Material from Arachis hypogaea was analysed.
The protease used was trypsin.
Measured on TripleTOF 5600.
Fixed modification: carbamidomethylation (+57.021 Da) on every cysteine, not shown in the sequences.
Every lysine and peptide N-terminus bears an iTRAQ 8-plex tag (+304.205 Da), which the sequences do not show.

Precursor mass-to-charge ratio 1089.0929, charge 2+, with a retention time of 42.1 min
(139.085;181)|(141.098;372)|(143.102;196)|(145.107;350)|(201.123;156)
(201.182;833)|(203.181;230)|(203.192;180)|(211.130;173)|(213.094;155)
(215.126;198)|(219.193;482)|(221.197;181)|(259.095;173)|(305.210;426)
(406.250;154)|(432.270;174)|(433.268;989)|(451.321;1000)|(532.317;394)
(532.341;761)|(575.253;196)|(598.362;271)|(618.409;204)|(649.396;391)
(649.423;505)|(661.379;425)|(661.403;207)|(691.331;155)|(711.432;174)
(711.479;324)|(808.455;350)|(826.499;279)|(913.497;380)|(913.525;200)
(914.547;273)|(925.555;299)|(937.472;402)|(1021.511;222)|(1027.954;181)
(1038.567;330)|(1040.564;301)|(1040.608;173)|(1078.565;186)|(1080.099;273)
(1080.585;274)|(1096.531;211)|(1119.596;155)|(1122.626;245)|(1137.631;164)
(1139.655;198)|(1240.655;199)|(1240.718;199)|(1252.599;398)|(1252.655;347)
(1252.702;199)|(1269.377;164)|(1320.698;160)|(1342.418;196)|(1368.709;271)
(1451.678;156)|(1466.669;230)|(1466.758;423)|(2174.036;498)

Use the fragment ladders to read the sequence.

A neutral mass of 2176.171 Da follows from the precursor at m/z 1089.0929 with charge 2+.

From a start of water plus a proton (19.018), the y ions read from the C-terminal end:
y1 451.321: +432.303 = K(+304.21)
y3 711.479: +260.158 = a gap that fits F + L/I (order open)
y4 826.499: +115.020 = D
y5 925.555: +99.056 = V
y7 1139.655: +214.100 = a gap that fits D + V (order open)
y8 1240.718: +101.063 = T
Last y -> MH+ (whole peptide): 936.46 = an unassigned stretch

Reading the b ions from the N-terminus, with a proton (1.007) as the start:
b1 433.268: +432.261 = Q with the terminal +304.21
b2 532.341: +99.073 = V
b3 661.379: +129.038 = E
b4 808.455: +147.076 = F
b(n) 1137.631: +329.176 = an unassigned stretch
b(n) 1252.655: +115.024 = D
b(n) 1466.758: +214.103 = a gap that fits D + V (order open)
From the final b ion to the full peptide (MH+, water subtracted): 692.41 = an unassigned stretch

Across the two ladders, b 808.455 to the complement of y 1240.718: 129.01 = E
Across the two ladders, b 1137.631 to the complement of y 1139.655: 99.10 = V

Reading, N- to C-terminus: QVEFETVDVD<gap 260.158>K (unresolved stretches are given as masses).

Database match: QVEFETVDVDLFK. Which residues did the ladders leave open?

260.158 Da is LF, whose residues add up to 260.152.
The whole peptide comes to 2176.188 Da, against 2176.171 measured.

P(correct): 0.99
What each peak is:
int(TV): 201.123
cleaved tag: 305.210
b1: 433.268
y1: 451.321
b2: 532.341
b3: 661.379
y3: 711.479
b4: 808.455
y4: 826.499
y5: 925.555
b5: 937.472
b6-NH3: 1021.511
b6: 1038.567
y6: 1040.608
prec-H2O^2: 1080.099
prec-NH3^2: 1080.585
b7-H2O: 1119.596
y7-NH3: 1122.626
b7: 1137.631
y7: 1139.655
y8: 1240.718
b8: 1252.655
b10: 1466.758